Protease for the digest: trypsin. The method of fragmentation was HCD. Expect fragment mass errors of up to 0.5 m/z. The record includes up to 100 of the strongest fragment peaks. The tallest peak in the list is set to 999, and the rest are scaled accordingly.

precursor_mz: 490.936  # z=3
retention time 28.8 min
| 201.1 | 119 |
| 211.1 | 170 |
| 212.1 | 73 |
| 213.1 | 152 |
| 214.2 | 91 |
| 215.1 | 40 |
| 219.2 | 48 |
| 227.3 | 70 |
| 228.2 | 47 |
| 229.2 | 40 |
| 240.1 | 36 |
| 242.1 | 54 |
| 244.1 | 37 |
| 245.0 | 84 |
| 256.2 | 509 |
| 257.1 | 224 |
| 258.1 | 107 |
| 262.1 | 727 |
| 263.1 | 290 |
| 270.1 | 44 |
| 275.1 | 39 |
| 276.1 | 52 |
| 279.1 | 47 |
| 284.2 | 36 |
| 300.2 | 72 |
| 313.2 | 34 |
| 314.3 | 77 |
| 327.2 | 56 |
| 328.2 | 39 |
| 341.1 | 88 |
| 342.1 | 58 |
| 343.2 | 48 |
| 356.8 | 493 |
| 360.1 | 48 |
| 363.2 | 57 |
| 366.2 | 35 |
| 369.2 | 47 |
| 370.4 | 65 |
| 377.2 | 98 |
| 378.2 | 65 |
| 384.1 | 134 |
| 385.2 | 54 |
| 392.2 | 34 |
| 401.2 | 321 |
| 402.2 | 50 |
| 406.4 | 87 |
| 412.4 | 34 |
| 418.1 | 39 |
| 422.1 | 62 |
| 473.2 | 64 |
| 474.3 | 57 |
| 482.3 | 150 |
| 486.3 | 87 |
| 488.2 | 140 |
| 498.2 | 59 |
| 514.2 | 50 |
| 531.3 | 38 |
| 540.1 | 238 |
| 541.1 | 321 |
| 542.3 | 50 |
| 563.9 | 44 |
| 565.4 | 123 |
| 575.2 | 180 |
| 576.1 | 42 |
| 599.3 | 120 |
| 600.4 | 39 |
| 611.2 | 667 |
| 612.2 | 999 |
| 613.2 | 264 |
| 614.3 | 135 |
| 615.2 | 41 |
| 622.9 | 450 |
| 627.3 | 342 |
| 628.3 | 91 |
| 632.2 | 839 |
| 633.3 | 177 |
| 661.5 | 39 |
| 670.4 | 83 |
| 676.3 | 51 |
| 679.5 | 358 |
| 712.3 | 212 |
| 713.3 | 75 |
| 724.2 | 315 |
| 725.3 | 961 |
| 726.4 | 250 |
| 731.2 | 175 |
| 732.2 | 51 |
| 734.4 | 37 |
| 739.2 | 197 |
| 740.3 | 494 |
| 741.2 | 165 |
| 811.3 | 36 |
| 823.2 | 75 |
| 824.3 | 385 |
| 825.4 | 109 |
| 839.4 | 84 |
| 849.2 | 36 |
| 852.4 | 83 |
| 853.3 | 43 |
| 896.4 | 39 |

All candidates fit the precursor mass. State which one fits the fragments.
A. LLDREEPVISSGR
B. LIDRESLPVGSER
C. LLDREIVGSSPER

It's C: LLDREIVGSSPER.

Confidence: 99%
Fragment assignments: 201.1 y3^2, 366.2 y7^2, 384.1 y3-NH3, 401.2 y3, 402.2 y3 isotope, 488.2 y4, 498.2 b4, 565.4 y10^2, 575.2 y5, 576.1 y5 isotope, 599.3 a5, 622.9 y11^2, 627.3 b5, 628.3 b5 isotope, 632.2 y6, 633.3 y6 isotope, 670.4 y12-H2O^2, 679.5 y12^2, 731.2 y7, 732.2 y7 isotope, 740.3 b6, 741.2 b6 isotope, 839.4 b7, 896.4 b8